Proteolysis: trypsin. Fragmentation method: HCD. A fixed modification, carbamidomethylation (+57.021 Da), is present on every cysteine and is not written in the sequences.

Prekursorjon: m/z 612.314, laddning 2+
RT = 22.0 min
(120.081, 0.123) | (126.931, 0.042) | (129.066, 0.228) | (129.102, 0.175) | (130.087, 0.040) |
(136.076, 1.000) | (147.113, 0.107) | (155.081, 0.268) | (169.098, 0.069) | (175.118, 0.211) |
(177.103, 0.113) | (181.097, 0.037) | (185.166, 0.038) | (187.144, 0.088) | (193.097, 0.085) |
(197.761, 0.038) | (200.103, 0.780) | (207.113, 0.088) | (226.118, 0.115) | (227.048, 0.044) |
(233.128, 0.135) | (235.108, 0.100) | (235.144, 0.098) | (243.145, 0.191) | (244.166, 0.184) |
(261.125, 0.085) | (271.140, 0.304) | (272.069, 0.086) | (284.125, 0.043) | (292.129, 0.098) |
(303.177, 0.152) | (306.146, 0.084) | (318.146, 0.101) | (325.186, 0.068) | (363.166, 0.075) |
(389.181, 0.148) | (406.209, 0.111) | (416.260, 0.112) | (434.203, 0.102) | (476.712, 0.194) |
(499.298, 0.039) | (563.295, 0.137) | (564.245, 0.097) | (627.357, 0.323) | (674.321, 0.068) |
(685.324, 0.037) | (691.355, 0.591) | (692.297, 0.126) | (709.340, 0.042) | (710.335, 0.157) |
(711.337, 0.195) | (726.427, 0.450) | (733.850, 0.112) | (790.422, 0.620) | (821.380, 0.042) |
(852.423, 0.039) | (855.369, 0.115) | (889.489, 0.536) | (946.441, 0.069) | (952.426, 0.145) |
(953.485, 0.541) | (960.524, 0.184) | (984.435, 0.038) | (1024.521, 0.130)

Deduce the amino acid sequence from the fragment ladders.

A precursor at m/z 612.314 with charge 2+ means a neutral mass of 1222.613 Da.

For the y series, read from the C-terminus and start from water plus a proton (19.018):
y1 175.118: +156.100 = R
y2 303.177: +128.059 = Q
y3 416.260: +113.083 = L/I
y4 563.295: +147.035 = M(+15.99)
y5 691.355: +128.060 = Q
y6 790.422: +99.067 = V
y7 953.485: +163.063 = Y
y8 1024.521: +71.036 = A
Last y ion to whole peptide (MH+): 199.10 = tentatively A + Q, order unknown

b ions: N-terminus first, starting mass one proton (1.007):
b 129.066: +128.059 = tentatively Q, or A + G, order unknown
b 200.103: +71.037 = A
b 271.140: +71.037 = A
b 434.203: +163.063 = Y

Reading, N- to C-terminus: [128.059]AAYVQM[Oxidation]LQR (unresolved stretches are given as masses). Leu and Ile weigh the same, so both are written L.

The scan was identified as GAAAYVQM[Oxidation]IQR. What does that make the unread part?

GA accounts for the 128.059 gap (calc. 128.059).
The peptide's calculated mass is 1222.613 Da.

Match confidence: confident, 99%
Ion assignments: {"y1": 175.118, "y2": 303.177, "y3": 416.260, "y4": 563.295, "y5": 691.355, "y6": 790.422, "y7": 953.485, "y8": 1024.521, "b2": 129.066, "b3": 200.103, "b4": 271.140, "b5": 434.203, "y4-CH4SO": 499.298, "y5-CH4SO": 627.357, "y6-CH4SO": 726.427, "y7-CH4SO": 889.489, "y8-CH4SO": 960.524, "a4": 243.145, "a5": 406.209, "internal-AY-CO": 207.113, "internal-AY": 235.108, "internal-M[Oxidation]I": 261.125, "internal-AAY": 306.146, "immonium Y": 136.076}